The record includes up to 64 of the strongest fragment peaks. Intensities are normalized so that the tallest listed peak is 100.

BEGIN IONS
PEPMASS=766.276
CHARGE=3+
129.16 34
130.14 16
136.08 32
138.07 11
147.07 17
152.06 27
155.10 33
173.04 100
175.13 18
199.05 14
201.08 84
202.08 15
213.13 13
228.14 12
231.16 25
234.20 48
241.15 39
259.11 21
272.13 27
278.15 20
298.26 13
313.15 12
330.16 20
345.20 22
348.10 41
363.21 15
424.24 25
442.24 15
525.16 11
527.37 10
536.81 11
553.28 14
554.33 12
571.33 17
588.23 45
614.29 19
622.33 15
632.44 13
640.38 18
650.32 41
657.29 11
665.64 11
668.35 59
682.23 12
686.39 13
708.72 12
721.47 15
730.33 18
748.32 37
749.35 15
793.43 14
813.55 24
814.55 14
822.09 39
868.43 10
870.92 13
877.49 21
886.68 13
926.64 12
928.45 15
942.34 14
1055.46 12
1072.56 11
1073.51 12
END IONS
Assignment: AEEEGGS[Phospho]EEEGSDRS[Phospho]PQESK [0.95]
Calculated mass: 2295.8054 Da | Share of listed intensity explained: 37% | Measured neutral mass: 2295.806 Da | Residues whose order the peaks leave open: A1-E2, E4-E9, E10-S15, P16-Q17
Fragment annotation: y1-H2O (129.16), y1 (147.07), a2 (173.04), b2 (201.08), y2 (234.20), b3 (330.16), y3-H2O (345.20), y3 (363.21), y10-H3PO4++ (536.81), y5-NH3 (571.33), y5 (588.23), y11++ (650.32), y6-H3PO4 (657.29), y13-H3PO4++ (730.33), y16-H3PO4++ (870.92), y8-H3PO4 (928.45), y10-H3PO4 (1072.56)

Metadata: Organism(s): Mus musculus. Acquisition instrument: Orbitrap Fusion Lumos. Expect fragment mass errors of up to 0.5 m/z.